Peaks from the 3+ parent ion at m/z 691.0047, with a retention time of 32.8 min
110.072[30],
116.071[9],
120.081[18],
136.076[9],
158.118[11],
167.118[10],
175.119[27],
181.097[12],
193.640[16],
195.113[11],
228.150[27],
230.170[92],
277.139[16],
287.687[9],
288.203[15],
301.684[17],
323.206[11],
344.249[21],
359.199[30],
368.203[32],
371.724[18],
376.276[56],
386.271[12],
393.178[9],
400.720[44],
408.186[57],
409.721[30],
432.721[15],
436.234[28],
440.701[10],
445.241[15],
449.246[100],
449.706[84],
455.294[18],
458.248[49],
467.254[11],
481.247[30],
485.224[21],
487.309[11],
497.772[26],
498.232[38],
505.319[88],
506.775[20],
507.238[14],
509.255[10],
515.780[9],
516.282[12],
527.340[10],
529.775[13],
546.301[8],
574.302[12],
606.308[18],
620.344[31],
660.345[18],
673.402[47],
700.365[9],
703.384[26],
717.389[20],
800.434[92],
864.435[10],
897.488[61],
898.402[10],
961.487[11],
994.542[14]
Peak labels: y1+ at 376.276, y2+ at 505.319, y3+ at 620.344, y5+ at 864.435, y5++ at 432.721, y6+ at 961.487, y6++ at 481.247, y7++ at 529.775, b1+ at 386.271, b1++ at 193.640, b2++ at 277.139, b4++ at 408.186, b6++ at 507.238, y2-H2O+ at 487.309, y4-CH4SO+ at 703.384, y5-CH4SO+ at 800.434, y5-CH4SO++ at 400.720, y6-CH4SO+ at 897.488, y6-CH4SO++ at 449.246, y7-CH4SO+ at 994.542, y7-CH4SO++ at 497.772, b2-H3PO4+ at 455.294, b2-H3PO4++ at 228.150, b3-H3PO4++ at 301.684, b4-H3PO4+ at 717.389, b4-H3PO4++ at 359.199, b5-H2O+ at 898.402, b5-H3PO4++ at 409.721, b5-H2O++ at 449.706, b6-H3PO4++ at 458.248, b6-H2O++ at 498.232, b7-H3PO4++ at 506.775, int(PP-CO) at 167.118, int(PP) at 195.113, imm F at 120.081, intact tag at 230.170
Assignment: [+229.1629]-RS[+79.9663]FDTPPPPM[+15.9949]DEK[+229.1629] - probable; or [+229.1629]-RS[+79.9663]FDTPPPP[+15.9949]MDEK[+229.1629] - unlikely
Precursor error: +1.1 ppm
Bond coverage: 9 of 12
Source protein: Phosphoglycerate mutase 2 (Pgam2, O70250)
Protein's organism: Mus musculus

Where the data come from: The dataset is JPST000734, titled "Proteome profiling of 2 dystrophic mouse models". The sample under study is from Mus musculus. Conditions of this sample: strain: C57BL/6 background; material: tibialis anterior muscle; health: mixed: healthy and Duchenne muscular dystrophy models; time: 80 weeks of age; multiplexed genotypes: wild type, mdx, mdx52 (3 mice each); fraction: IEF fraction 20. Peptides were produced with trypsin as the protease. Acquired on Q Exactive with HCD.